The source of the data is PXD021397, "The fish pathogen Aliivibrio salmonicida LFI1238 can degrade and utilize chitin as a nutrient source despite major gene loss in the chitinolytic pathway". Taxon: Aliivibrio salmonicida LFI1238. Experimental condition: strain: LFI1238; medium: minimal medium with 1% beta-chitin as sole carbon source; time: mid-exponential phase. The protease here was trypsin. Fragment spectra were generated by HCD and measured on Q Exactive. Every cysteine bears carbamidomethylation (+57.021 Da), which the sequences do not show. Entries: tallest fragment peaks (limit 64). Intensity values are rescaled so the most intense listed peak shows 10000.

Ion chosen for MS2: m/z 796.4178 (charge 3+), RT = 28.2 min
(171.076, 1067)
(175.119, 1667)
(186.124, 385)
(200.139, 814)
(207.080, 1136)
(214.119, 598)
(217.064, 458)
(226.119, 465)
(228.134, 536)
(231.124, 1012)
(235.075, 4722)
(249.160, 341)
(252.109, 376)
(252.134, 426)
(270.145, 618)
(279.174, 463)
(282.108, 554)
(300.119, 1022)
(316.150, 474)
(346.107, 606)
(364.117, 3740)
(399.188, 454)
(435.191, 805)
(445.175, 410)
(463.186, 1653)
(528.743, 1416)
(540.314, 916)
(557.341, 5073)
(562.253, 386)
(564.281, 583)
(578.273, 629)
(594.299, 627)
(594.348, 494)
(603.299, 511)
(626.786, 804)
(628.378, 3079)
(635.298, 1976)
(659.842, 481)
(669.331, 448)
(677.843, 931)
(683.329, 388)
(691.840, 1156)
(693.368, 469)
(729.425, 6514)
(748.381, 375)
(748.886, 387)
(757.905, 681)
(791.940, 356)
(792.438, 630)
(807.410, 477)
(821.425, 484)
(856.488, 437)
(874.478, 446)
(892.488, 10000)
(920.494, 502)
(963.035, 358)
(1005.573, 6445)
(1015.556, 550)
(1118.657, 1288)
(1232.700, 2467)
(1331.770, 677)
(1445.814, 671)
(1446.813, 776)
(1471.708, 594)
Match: M(+15.99)SEVVDKHNVNILYTAPTAIR
Confidence: 99%
Close rivals: n/a
Mods: oxidation on M1
Elemental formula: C104H171N29O33S
Monoisotopic mass: 2386.2315 Da
Precursor error: +0.0 ppm
Matched intensity: 87%
Cleavages seen: 15 of 20
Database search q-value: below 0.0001
Protein match: Acetyl-coenzyme A synthetase (acs, B6EN99)
Protein positions: 342-362
Taxon: Aliivibrio salmonicida
Residues the ladder does not order: M1-S2, D6-K7, P17-I20
Assignments:
(171.076, 1067) [b2-CH4SO]
(175.119, 1667) [y1]
(186.124, 385) [NV-CO internal]
(200.139, 814) [NI-CO internal]
(207.080, 1136) [a2]
(214.119, 598) [NV internal]
(217.064, 458) [b2-H2O]
(226.119, 465) [unassigned]
(228.134, 536) [NI internal]
(231.124, 1012) [unassigned]
(235.075, 4722) [b2]
(249.160, 341) [unassigned]
(252.109, 376) [HN internal]
(252.134, 426) [TAP-H2O internal]
(270.145, 618) [TAP internal]
(279.174, 463) [y5(2+)]
(282.108, 554) [unassigned]
(300.119, 1022) [b3-CH4SO]
(316.150, 474) [SEV internal]
(346.107, 606) [b3-H2O]
(364.117, 3740) [b3]
(399.188, 454) [b4-CH4SO]
(435.191, 805) [a4]
(445.175, 410) [b4-H2O]
(463.186, 1653) [b4]
(528.743, 1416) [b9(2+)]
(540.314, 916) [y5-NH3]
(557.341, 5073) [y5]
(562.253, 386) [b5]
(564.281, 583) [unassigned]
(578.273, 629) [b10(2+)]
(594.299, 627) [unassigned]
(594.348, 494) [unassigned]
(603.299, 511) [unassigned]
(626.786, 804) [b11-NH3(2+)]
(628.378, 3079) [y6]
(635.298, 1976) [b11(2+)]
(659.842, 481) [unassigned]
(669.331, 448) [unassigned]
(677.843, 931) [unassigned]
(683.329, 388) [b12-NH3(2+)]
(691.840, 1156) [b12(2+)]
(693.368, 469) [unassigned]
(729.425, 6514) [y7]
(748.381, 375) [b13(2+)]
(748.886, 387) [b13(2+) iso1]
(757.905, 681) [unassigned]
(791.940, 356) [y14(2+)]
(792.438, 630) [y14(2+) iso1]
(807.410, 477) [unassigned]
(821.425, 484) [unassigned]
(856.488, 437) [unassigned]
(874.478, 446) [y8-H2O]
(892.488, 10000) [y8]
(920.494, 502) [unassigned]
(963.035, 358) [y17(2+)]
(1005.573, 6445) [y9]
(1015.556, 550) [unassigned]
(1118.657, 1288) [y10]
(1232.700, 2467) [y11]
(1331.770, 677) [y12]
(1445.814, 671) [y13]
(1446.813, 776) [y13 iso1]
(1471.708, 594) [unassigned]